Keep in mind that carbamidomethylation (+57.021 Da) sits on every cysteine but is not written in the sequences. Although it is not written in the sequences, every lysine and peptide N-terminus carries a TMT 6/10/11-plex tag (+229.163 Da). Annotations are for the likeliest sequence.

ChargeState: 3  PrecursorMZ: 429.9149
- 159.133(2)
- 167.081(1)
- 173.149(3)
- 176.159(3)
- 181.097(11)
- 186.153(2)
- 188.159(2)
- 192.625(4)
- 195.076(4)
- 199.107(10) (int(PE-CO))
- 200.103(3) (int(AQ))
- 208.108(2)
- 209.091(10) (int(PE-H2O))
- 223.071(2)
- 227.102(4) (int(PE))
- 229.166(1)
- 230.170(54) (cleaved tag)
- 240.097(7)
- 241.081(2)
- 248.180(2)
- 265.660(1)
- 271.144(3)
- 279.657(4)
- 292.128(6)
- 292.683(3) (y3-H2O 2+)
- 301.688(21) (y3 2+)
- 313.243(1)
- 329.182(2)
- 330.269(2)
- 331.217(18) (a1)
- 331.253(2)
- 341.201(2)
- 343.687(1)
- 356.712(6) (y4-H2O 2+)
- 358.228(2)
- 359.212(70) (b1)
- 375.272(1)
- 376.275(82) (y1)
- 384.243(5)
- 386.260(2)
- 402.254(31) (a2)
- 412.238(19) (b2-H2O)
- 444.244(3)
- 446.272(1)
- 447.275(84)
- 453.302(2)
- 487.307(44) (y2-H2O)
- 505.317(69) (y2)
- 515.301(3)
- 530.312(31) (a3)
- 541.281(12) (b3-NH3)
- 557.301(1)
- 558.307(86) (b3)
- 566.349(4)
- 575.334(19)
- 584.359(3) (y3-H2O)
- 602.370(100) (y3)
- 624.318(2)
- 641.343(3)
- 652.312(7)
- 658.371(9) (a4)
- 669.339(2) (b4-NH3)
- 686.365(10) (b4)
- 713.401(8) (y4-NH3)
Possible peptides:
* EAQQPEK | 99%
Modifications: only the fixed ones
Formula: C50[13C]8H96N12[15N]2O18
Error: -0.6 ppm
Intensity explained: 77%
Bonds covered: 5 of 6
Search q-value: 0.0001
Residues the ladder does not order: A2-Q3

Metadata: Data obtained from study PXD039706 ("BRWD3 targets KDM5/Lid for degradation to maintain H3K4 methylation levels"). The biological material was derived from Drosophila melanogaster. Sample conditions: material: embryos; time: 18-24 h after egg laying; extract: anti-HA immunoprecipitation; mixed conditions: BRWD3-HA IP and Oregon-R control IP, 3 replicates each. enzyme=trypsin. Tandem mass spectra were obtained on Orbitrap Fusion by means of HCD fragmentation.